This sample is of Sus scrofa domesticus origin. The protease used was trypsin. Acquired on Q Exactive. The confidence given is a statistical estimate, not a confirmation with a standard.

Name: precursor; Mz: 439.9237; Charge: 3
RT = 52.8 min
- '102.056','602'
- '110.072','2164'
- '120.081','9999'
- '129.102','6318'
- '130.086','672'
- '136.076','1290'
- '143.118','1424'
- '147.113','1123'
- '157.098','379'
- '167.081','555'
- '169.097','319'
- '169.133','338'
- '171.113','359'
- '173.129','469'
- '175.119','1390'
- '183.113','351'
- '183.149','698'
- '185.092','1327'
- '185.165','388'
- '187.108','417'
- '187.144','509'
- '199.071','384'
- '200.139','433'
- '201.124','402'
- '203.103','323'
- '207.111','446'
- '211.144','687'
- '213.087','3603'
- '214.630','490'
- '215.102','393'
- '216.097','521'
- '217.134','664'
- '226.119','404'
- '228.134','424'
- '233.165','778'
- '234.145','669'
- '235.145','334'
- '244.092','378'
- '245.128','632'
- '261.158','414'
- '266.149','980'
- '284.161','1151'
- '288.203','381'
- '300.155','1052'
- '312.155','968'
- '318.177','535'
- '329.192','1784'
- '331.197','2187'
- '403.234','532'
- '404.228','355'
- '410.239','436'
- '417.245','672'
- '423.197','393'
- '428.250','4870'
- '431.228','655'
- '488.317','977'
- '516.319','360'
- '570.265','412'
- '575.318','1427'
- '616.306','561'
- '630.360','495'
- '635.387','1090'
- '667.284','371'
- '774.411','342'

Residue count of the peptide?
12 amino acid residues.

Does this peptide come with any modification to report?
The answer is no.

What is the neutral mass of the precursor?
1316.749 Da. Working: subtract the proton mass 1.00728 from the m/z, then multiply by 3.

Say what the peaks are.
y1: 147.113
y2: 234.145
y3: 331.197
y4: 428.250
y4^2: 214.630
y5: 575.318
b2: 200.139
b6: 630.360
y1-H2O: 129.102
y1-NH3: 130.086
y3-H2O^2: 157.098
y4-H2O: 410.239
b2-NH3: 183.113
internal-PSV-H2O: 266.149
internal-PSV: 284.161
internal-PSVF: 431.228
imm. F: 120.081

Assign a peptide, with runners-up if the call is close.
AKPSVFIFPPSK, secure, 99%

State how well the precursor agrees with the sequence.
We calculate m/z 439.9237, so the error is 0.0 ppm.

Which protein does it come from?
Ig-like domain-containing protein (A0A4X1W4H6), residues 134 to 145; number of other genes with the same peptide: 9.

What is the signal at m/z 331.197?
That peak, m/z 331.197, is y3: the last 3 residues (PSK), charge 1+.